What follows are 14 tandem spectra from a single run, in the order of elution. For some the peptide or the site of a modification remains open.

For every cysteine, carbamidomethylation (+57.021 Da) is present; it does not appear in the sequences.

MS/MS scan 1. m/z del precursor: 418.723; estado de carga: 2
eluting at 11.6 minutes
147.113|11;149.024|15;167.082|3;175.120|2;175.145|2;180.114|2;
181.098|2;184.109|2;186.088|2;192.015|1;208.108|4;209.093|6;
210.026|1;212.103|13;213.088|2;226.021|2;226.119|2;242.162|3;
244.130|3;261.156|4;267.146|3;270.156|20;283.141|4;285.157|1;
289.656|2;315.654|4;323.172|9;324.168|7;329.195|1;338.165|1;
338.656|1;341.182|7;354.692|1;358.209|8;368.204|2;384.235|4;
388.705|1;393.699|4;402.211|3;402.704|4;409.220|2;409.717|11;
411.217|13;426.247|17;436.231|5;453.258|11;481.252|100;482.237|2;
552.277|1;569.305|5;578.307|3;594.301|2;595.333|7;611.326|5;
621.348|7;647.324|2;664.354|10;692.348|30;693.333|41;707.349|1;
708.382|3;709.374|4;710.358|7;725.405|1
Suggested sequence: QPGQPGPR
Estimated probability: 0.90
Alternatives: none close
Formula: C35H57N13O11
Bond coverage: 6 of 7
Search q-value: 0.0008
Ions assigned: y4 426.247 | precursor-H2O^2 409.717 | b2-NH3 209.093 | y6 611.326 | b2-H2O 208.108 | b3 283.141 | y7 708.382 | b2 226.119 | y6-NH3 594.301 | y4-NH3 409.220 | y1 175.120 | y7^2 354.692 | y3 329.195

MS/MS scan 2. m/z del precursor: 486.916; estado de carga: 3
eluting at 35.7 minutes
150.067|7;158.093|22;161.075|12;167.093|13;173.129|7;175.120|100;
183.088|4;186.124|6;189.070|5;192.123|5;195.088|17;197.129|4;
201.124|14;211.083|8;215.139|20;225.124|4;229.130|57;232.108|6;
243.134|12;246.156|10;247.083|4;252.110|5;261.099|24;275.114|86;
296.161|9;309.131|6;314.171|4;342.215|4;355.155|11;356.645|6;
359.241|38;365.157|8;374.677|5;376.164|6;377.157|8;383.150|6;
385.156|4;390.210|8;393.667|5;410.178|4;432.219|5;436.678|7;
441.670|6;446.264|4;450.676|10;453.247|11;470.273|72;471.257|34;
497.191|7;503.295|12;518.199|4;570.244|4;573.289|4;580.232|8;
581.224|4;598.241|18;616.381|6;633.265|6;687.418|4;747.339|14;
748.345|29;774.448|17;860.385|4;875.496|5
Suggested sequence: none found

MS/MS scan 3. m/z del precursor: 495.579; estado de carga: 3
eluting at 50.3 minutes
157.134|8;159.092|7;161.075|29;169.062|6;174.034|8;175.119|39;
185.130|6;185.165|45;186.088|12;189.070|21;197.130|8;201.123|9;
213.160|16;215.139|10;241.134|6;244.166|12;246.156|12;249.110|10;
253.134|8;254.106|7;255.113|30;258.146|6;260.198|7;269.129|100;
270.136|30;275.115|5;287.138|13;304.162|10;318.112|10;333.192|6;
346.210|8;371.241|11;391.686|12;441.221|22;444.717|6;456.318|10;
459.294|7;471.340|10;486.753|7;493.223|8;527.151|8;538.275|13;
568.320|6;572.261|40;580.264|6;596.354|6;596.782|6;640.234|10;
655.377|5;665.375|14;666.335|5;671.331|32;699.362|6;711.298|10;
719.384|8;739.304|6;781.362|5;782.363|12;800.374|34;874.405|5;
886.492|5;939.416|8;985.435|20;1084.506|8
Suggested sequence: no confident match

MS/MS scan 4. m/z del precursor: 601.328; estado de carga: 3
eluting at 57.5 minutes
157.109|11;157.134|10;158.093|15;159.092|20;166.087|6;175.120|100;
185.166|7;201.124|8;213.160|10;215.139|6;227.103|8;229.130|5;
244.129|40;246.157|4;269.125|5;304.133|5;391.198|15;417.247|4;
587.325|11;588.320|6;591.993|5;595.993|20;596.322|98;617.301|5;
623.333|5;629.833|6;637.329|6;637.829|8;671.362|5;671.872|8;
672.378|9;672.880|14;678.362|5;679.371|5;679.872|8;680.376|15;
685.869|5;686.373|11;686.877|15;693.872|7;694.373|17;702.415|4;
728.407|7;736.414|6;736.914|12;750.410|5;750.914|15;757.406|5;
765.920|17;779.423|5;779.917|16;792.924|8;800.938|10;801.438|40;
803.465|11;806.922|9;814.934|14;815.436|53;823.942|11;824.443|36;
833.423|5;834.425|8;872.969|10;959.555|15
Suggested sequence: TAILERRENSSLWAR
Estimated probability: 0.90
Alternatives: none close
Formula: C77H128N26O24
Bond coverage: 6 of 14
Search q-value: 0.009
Ions assigned: y1 175.120 | y13^2 815.436 | imm. W 159.092 | y1-NH3 158.093 | y1-H2O 157.109 | y13-NH3^2 806.922 | y10^2 637.829 | y2-NH3 229.130 | y7 833.423 | b12^2 685.869 | y2 246.157

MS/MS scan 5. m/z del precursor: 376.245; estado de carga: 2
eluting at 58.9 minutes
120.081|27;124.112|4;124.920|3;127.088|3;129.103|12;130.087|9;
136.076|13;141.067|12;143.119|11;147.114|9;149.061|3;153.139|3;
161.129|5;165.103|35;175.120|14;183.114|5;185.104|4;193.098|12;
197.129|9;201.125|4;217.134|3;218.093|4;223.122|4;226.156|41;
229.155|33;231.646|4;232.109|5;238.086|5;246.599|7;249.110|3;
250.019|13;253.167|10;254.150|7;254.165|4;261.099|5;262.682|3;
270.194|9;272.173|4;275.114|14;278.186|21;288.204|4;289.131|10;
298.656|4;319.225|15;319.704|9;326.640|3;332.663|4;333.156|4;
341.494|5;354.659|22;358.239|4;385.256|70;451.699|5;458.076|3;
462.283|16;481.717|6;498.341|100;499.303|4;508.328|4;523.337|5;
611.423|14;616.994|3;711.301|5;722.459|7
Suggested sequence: unassigned

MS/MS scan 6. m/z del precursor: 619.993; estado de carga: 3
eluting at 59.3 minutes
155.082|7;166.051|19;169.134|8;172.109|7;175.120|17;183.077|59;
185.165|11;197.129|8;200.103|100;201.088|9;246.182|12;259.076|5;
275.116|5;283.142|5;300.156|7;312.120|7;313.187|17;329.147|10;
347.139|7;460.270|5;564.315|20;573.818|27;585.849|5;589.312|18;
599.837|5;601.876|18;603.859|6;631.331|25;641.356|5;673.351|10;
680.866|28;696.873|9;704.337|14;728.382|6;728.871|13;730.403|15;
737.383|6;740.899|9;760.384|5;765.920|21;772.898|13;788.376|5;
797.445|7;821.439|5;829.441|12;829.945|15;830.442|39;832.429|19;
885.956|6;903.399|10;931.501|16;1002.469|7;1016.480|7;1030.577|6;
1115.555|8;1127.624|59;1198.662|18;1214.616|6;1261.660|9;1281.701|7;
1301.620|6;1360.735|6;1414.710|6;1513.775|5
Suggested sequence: AQLAQM[Oxidation]APVVKDEWVR picked at isotope +1
Estimated probability: 0.90
Alternatives: none close
Formula: C82H133N23O24S
Bond coverage: 13 of 15
Ions assigned: b2 200.103 | y9 1127.624 | b2-NH3 183.077 | y9^2 564.315 | y6 832.429 | y10 1198.662 | y4 589.312 | b3 313.187 | y1 175.120 | y7 931.501 | y14^2 13C 829.945 | y5 704.337 | y13^2 772.898 | y12-NH3^2 728.871 | y14^2 829.441 | y11^2 673.351 | y13-CH4SO^2 740.899 | int(PV) 197.129 | int(PV-CO) 169.134 | int(AQM[Oxidation]) 347.139 | y11-CH4SO 1281.701 | y14-CH4SO^2 797.445 | a2 172.109 | y12-H2O^2 728.382 | y12^2 737.383 | y8 1030.577 | y11-CH4SO^2 641.356 | y3 460.270 | y10^2 599.837

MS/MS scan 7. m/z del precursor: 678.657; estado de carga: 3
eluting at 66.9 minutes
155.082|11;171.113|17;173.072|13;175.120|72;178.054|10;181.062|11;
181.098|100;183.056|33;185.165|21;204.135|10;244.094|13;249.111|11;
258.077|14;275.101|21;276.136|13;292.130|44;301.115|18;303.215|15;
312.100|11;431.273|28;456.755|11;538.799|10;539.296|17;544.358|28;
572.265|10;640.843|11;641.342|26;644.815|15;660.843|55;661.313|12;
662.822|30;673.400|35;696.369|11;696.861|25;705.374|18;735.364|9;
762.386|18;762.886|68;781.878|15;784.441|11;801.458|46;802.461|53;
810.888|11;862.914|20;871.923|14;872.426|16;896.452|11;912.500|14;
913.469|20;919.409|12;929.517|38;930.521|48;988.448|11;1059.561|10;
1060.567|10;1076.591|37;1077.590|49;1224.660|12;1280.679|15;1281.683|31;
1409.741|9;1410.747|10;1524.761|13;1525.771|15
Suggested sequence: unidentified

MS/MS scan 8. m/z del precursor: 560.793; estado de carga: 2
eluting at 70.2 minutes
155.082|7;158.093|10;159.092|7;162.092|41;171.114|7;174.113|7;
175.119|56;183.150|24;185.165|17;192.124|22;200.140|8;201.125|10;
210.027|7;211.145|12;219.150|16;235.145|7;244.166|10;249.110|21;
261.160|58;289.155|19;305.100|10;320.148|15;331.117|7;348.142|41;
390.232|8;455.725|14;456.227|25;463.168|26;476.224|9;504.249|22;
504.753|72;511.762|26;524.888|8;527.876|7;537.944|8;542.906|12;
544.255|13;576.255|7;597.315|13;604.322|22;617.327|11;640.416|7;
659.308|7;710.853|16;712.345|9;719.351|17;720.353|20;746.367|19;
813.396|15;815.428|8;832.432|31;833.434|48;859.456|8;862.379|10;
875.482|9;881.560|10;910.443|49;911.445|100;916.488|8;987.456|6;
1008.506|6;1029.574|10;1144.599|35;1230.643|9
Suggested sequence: LPPTDFFQR
Estimated probability: 0.95
Alternatives: none close
Formula: C53H77N13O14
Bond coverage: 6 of 8
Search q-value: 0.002
Ions assigned: y1 175.119 | y7 910.443 | a2 183.150 | y8^2 504.249 | y6 813.396 | y7^2 455.725 | y4 597.315 | b2 211.145 | y1-NH3 158.093 | y5 712.345

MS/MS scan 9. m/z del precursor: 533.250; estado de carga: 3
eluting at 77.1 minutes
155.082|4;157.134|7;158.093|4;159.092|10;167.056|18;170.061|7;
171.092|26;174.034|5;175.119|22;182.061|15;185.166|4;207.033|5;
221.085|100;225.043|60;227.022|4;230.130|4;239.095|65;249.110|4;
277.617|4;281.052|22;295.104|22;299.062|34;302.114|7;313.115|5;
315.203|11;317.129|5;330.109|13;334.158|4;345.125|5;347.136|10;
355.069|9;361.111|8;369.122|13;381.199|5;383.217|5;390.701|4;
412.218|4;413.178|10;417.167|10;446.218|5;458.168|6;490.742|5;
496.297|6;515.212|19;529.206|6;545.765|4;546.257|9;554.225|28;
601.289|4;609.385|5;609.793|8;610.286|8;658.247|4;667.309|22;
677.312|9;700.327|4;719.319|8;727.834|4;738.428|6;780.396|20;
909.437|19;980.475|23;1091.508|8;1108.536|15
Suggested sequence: not identified

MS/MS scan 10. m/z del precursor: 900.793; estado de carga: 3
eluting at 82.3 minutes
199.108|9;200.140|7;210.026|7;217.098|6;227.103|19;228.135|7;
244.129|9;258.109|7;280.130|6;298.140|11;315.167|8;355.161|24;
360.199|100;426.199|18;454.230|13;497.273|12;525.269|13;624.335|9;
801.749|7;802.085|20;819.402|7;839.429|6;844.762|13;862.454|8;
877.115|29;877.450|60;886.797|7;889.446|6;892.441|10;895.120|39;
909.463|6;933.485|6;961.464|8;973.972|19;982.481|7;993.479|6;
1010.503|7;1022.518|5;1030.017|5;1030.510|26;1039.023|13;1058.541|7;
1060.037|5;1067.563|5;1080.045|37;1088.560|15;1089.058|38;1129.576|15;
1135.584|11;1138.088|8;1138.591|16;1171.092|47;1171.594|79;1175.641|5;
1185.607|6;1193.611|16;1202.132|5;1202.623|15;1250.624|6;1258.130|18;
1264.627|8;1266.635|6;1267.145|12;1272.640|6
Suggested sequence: APEQVVLYFNAYRRQYVQDAGGR
Estimated probability: 0.90
Alternatives: none close
Formula: C121H182N36O35
Bond coverage: 9 of 22
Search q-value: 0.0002
Ions assigned: y4 360.199 | b19^2 13C 1171.594 | y22^3 13C 877.450 | b19^2 1171.092 | precursor-NH3^3 895.120 | y18^2 13C 1089.058 | y18-NH3^2 1080.045 | y22^3 877.115 | int(PEQ) 355.161 | int(PE) 227.103 | y16-NH3^2 973.972 | y21-NH3^2 1258.130 | b4 426.199 | y19^2 13C 1138.591 | y20-NH3^2 1193.611 | y18^2 1088.560 | y19-NH3^2 1129.576 | y21^3 844.762 | int(PEQV) 454.230 | y17^2 1039.023 | b5 525.269 | y21^2 13C 1267.145 | a5 497.273 | b3 298.140 | y15-NH3^2 892.441 | int(PE-CO) 199.108 | b6 624.335 | y19^2 1138.088 | int(QV) 228.135 | y20^3 801.749 | y16^2 982.481 | int(QV-CO) 200.140 | int(EQ) 258.109 | b3-H2O 280.130 | y9 993.479 | y21^2 1266.635 | y17-H2O^2 1030.017 | y20^2 1202.132

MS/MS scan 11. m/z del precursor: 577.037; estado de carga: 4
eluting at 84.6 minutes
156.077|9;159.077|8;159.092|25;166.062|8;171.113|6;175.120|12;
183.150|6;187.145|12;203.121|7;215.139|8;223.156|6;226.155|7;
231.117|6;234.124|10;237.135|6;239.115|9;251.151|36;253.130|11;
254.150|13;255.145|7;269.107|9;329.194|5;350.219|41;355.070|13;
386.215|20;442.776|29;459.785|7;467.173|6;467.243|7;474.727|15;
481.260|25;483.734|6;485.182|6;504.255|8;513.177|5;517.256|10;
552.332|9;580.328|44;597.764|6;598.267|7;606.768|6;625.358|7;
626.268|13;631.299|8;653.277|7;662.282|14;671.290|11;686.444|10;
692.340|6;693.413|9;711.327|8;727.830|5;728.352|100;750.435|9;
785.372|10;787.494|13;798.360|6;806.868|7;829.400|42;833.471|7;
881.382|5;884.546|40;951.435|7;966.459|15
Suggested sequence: LHVMVLGTLEDMHTPNMGGPR
Estimated probability: 0.99
Alternatives: none close
Formula: C98H161N29O29S3
Bond coverage: 17 of 20
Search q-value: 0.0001
Ions assigned: y7 728.352 | b5 580.328 | y8 829.400 | b3 350.219 | b2 251.151 | b4 481.260 | y4 386.215 | y9-H2O^2 474.727 | y9 966.459 | y12-H2O^2 662.282 | y1 175.120 | int(TL-CO) 187.145 | y12^2 671.290 | y5 517.256 | b7 750.435 | a5 552.332 | b6 693.413 | int(MH) 269.107 | int(HT) 239.115 | y6 631.299 | int(TL) 215.139 | int(GT) 159.077 | y7-NH3 711.327 | int(VM-CO) 203.121 | b8-H2O 833.471 | int(HVMV) 467.243 | y11-H2O^2 13C 598.267 | y2-NH3 255.145 | y15^2 806.868 | y11^2 606.768 | int(LG) 171.113 | int(VM) 231.117 | int(HV) 237.135 | int(DMHT) 485.182 | a2 223.156 | y11-H2O^2 597.764 | y9^2 483.734 | y13^2 727.830 | y3 329.194 | int(EDMH) 513.177

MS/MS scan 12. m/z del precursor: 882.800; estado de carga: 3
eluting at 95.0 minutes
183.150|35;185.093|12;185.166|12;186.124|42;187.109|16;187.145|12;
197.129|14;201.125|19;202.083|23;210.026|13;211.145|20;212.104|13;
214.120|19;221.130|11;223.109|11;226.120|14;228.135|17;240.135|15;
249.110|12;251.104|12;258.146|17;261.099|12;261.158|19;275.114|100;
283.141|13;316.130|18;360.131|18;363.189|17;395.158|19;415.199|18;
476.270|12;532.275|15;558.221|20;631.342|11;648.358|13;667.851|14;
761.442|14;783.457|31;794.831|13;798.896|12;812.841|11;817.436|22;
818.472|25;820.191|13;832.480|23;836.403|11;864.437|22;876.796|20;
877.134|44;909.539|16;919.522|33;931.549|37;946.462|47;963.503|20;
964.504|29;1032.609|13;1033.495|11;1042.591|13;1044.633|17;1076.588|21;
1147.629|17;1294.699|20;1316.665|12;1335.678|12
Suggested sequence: QPGGRPGALFLEEFDITSVESLKR
Estimated probability: 0.90
Alternatives: none close
Formula: C118H188N32O37
Bond coverage: 8 of 23
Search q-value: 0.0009
Ions assigned: precursor-NH3^3 877.134 | y8 919.522 | b10-NH3 964.504 | y7 818.472 | b16^2 864.437 | b9-NH3 817.436 | b11-H2O 1076.588 | y16^2 963.503 | y11 1294.699 | precursor-H2O^3 876.796 | y10 1147.629 | b13-H2O^2 667.851 | b2 226.120 | y9 1032.609 | b3 283.141 | int(PGG) 212.104 | b15-H2O^2 798.896 | b13-NH3 1335.678

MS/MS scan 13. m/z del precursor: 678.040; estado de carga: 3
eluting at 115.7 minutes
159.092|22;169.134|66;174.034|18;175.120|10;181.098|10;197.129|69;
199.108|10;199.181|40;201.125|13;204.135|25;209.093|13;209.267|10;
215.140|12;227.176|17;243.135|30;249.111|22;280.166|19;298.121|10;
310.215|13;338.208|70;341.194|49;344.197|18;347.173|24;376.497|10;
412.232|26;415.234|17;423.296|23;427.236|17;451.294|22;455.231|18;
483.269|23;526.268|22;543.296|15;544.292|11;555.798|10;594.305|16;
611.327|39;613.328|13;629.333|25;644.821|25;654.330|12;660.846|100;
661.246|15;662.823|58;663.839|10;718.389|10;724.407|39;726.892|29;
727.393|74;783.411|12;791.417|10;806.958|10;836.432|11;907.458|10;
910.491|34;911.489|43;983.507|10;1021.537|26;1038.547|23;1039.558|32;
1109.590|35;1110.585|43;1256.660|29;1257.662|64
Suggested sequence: [Gln->pyro-Glu]-QILIEPVFAQWIQAAHGK
Estimated probability: 0.99
Alternatives: none close
Formula: C97H146N24O24
Bond coverage: 13 of 17
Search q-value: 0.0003
Ions assigned: b3 338.208 | a2 197.129 | y3 341.194 | y10 13C 1110.585 | y7 724.407 | y6 611.327 | y10 1109.590 | y8 910.491 | y13^2 726.892 | y11 1256.660 | y4 412.232 | y2 204.135 | int(FAQ) 347.173 | a4 423.296 | y5 483.269 | y9 1038.547 | imm. W 159.092 | b4 451.294 | int(PVF) 344.197 | int(PVFA) 415.234 | y6-NH3 594.305 | int(PVFAQ) 543.296 | a3 310.215 | y14^2 791.417

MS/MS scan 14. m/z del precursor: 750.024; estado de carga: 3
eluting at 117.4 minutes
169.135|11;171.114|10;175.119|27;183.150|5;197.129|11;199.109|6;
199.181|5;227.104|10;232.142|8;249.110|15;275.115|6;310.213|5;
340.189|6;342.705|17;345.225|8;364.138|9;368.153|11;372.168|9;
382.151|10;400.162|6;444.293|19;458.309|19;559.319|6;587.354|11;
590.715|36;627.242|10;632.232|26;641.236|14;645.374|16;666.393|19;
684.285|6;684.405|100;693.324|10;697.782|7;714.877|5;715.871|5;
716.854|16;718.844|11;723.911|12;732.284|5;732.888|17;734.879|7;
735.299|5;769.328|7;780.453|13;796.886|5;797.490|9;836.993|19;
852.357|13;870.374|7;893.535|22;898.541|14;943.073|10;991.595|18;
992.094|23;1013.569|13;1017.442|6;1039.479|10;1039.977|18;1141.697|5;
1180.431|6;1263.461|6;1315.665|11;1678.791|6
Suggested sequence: unassigned

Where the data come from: This one is from Chlamydomonas reinhardtii. Proteolysis was carried out with trypsin. Tandem mass spectra were obtained on Orbitrap Exploris 480.